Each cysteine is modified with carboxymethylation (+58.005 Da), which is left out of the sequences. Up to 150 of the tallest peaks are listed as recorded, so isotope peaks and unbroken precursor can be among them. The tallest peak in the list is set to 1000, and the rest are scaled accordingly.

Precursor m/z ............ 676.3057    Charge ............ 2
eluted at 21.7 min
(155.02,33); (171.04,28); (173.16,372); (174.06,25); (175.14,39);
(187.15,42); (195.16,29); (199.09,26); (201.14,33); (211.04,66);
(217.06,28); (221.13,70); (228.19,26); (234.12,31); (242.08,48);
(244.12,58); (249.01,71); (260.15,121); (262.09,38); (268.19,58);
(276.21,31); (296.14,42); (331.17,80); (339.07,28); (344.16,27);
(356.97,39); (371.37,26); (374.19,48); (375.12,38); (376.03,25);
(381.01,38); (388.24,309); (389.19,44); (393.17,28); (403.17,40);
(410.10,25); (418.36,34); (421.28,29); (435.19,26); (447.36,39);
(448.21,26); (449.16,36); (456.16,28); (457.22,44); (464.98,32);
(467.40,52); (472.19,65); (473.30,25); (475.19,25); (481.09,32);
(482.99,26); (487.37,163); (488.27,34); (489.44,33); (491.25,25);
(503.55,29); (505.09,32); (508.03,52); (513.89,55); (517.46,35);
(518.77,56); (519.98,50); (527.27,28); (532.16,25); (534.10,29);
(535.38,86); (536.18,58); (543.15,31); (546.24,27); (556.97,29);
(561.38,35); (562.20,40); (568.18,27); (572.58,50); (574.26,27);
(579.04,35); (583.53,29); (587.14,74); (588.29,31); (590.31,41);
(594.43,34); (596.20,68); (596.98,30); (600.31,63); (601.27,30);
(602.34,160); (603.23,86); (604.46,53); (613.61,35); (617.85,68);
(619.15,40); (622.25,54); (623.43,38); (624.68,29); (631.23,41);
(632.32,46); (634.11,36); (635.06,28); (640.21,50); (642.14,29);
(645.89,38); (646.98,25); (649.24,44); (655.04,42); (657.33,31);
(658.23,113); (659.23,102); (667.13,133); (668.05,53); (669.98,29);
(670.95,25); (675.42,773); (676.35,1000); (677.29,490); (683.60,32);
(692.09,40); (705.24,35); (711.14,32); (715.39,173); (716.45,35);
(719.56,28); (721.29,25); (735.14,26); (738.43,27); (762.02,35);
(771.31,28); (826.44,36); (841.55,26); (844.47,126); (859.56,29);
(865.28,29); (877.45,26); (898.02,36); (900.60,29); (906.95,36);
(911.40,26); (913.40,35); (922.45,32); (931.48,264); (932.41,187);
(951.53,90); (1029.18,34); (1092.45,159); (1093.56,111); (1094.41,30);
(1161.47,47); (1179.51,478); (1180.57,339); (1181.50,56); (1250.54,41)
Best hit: TASCSELDVGPSK (99%)
PTMs: only the fixed ones; Molecular formula: C54H90N14O24S; Monoisotopic mass: 1350.5973 Da; Precursor mass error: -0.3 ppm; Share of listed intensity explained: 33%; Backbone bonds with an ion: 11 of 12; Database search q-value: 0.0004; Precursor neutral mass: 1350.597 Da; Order not shown by the fragments: S12-K13
Matched peaks: 234.12 = y2, 331.17 = y3, 388.24 = y4, 487.37 = y5, 602.34 = y6, 715.39 = y7, 844.47 = y8, 931.48 = y9, 1092.45 = y10, 1179.51 = y11, 590.31 = y11^2, 1250.54 = y12, 173.16 = b2, 260.15 = b3, 421.28 = b4, 865.28 = b8, 826.44 = y8-18, 155.02 = b2-18, 242.08 = b3-18, 403.17 = b4-18, 619.15 = b6-18, 393.17 = a4, 389.19 = y4 13C, 488.27 = y5 13C, 716.45 = y7 13C, 932.41 = y9 13C, 1093.56 = y10 13C, 1180.57 = y11 13C

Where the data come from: The sample under study is from Mus musculus. The study aims to identify proteins that interact with the motor protein KIF1A in mouse brain. Brain proteins were immunoprecipitated with an anti-KIF1A antibody on Protein G and the eluate analysed by LC-MS/MS; only one run is deposited and there is no control pull-down. Mouse brain lysate immunoprecipitated with anti-KIF1A antibody on Protein G beads, eluted, digested and analysed by LC-MS/MS on an Orbitrap Fusion Lumos. Experimental condition: material: brain; treatment: pull-down with anti-KIF1A antibody. Digestion of the proteins employed trypsin. Instrument: Orbitrap Fusion Lumos, HCD. Fragments were measured at unit resolution, so match them within 0.5 m/z.